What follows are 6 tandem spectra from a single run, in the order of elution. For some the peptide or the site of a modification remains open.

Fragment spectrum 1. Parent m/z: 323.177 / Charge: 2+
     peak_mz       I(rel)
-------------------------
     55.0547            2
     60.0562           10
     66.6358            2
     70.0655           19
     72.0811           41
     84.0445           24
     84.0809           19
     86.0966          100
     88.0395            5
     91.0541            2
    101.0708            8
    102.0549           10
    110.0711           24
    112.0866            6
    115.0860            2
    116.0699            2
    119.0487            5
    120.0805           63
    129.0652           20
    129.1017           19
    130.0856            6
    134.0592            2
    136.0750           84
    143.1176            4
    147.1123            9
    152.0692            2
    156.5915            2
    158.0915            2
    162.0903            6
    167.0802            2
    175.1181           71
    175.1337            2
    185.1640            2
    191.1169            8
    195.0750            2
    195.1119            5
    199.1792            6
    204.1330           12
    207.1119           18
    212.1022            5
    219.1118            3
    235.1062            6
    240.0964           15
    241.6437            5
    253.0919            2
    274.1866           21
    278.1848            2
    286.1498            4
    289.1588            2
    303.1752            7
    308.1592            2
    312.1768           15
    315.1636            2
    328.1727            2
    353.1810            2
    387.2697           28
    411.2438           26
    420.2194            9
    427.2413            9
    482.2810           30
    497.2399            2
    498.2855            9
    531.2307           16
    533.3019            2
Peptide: unknown

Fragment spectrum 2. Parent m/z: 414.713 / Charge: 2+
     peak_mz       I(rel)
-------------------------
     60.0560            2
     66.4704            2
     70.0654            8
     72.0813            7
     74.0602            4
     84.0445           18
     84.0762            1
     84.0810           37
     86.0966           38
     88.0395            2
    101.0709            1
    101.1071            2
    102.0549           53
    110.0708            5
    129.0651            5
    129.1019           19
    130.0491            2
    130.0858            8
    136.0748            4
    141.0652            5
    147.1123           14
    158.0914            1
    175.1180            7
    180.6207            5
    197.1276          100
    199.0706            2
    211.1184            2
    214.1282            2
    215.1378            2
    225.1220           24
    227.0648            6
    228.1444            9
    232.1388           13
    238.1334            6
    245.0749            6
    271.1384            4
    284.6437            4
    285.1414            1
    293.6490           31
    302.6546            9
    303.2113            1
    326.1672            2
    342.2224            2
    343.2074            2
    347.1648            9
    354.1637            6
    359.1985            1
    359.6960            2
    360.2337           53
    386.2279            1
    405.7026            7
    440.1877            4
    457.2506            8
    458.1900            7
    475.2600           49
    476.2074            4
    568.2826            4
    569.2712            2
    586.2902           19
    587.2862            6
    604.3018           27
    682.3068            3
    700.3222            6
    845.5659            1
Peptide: no peptide assigned

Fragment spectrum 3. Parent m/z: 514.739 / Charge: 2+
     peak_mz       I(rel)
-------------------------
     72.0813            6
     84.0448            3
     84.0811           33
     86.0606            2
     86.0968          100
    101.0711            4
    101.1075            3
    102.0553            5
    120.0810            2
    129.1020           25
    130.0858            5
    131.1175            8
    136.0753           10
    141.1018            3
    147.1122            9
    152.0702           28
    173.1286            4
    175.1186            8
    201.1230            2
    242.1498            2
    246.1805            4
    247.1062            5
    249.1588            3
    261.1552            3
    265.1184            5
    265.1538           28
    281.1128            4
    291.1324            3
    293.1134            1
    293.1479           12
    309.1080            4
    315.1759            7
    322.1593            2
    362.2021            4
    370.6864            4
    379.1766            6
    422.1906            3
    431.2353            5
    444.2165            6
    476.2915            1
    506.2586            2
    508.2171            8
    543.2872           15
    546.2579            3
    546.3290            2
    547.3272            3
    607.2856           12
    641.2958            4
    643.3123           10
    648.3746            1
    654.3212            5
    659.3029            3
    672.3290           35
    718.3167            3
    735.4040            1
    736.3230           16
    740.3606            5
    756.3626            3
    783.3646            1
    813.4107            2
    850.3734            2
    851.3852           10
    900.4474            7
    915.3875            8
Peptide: unidentified

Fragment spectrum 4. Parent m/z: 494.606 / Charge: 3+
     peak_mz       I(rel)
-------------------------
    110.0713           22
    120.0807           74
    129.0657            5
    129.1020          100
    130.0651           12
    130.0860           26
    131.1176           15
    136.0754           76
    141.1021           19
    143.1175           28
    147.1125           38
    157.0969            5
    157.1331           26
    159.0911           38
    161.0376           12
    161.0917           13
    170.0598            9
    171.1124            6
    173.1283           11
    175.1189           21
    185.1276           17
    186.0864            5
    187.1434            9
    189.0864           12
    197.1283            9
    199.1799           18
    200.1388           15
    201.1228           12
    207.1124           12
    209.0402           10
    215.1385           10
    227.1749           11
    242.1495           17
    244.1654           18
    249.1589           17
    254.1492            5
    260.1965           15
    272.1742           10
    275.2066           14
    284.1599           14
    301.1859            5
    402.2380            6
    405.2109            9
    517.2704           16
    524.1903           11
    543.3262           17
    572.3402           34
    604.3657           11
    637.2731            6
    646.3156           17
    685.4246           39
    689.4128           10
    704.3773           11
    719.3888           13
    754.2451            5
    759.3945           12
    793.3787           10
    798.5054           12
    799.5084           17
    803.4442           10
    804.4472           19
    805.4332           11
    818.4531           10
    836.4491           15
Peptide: LQYLQTMESIKK - 90%
Chemical formula: C66H112N16O20S | Calculated monoisotopic mass: 1480.7960 Da | Source protein: Myosin-4 (MYO4, P32492)
Peak identities: y(1)-H2O 129.1020; imm Y 136.0754; y(1) 147.1125; y(1)-NH3 130.0860; b(2) 242.1495; y(7) 836.4491; y(2) 275.2066; y(5) 604.3657; b(3) 405.2109

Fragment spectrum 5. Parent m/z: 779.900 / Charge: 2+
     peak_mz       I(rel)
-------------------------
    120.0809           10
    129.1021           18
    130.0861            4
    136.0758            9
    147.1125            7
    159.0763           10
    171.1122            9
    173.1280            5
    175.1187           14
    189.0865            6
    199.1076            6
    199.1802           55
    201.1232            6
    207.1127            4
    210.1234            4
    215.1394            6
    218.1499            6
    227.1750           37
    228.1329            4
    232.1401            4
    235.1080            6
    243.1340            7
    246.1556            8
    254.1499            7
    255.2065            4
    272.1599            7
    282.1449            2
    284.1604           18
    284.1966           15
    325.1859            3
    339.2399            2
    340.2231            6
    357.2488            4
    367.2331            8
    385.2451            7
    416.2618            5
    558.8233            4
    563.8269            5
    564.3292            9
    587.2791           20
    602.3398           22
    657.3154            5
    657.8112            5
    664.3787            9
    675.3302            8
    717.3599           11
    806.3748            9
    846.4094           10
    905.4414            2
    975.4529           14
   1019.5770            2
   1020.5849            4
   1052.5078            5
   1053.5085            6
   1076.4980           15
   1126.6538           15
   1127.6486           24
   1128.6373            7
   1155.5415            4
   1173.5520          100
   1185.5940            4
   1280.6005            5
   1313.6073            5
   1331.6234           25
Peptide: unassigned

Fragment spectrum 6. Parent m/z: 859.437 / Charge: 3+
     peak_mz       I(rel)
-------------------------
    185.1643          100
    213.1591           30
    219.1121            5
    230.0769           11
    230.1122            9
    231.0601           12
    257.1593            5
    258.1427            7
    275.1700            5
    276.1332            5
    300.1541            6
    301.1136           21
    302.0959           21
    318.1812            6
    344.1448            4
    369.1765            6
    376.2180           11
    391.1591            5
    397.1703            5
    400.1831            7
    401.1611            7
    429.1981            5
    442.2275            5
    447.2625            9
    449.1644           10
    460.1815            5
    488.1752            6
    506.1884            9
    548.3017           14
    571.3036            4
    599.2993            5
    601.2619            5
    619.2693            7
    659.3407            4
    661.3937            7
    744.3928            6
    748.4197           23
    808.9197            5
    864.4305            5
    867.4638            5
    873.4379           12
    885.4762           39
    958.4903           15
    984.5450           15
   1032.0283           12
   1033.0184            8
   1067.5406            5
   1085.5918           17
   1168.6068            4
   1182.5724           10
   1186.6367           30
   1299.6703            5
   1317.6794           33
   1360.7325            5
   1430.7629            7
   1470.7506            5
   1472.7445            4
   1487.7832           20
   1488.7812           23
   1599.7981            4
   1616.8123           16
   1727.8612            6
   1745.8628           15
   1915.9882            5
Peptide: no reliable match

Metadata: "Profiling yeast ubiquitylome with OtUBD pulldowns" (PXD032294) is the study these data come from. The sample was taken from Saccharomyces cerevisiae. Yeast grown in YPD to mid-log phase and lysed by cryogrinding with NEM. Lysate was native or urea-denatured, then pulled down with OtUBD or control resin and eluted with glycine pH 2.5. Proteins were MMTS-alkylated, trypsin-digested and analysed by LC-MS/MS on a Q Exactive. The protease here was trypsin. Data were collected on Q Exactive.